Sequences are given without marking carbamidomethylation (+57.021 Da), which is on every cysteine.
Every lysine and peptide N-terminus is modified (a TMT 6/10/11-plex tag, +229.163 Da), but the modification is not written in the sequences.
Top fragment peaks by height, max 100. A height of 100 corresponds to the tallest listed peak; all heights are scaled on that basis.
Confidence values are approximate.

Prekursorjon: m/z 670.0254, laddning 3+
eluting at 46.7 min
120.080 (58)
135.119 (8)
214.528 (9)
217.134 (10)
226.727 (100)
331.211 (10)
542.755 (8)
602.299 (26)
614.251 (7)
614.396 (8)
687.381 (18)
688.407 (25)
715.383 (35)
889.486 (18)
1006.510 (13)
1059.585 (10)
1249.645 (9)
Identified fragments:
120.08  F immonium
715.38  b5
602.30  b4
688.41  y6
889.49  y8
687.38  a5
1006.51  b8
1059.59  y10
331.21  y3
Peptide: GEEGLFSGLSNPFIVGR 0.45 or GEEGLFSGLSNPFLVGR 0.45
Neutral mass: 2007.054 Da

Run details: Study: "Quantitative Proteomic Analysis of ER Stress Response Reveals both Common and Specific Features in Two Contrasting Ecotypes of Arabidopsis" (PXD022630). Species sampled: Arabidopsis thaliana. Sample conditions: material: whole seedlings. Protease used: trypsin. The measurements used Q Exactive as the mass spectrometer and HCD for fragmentation.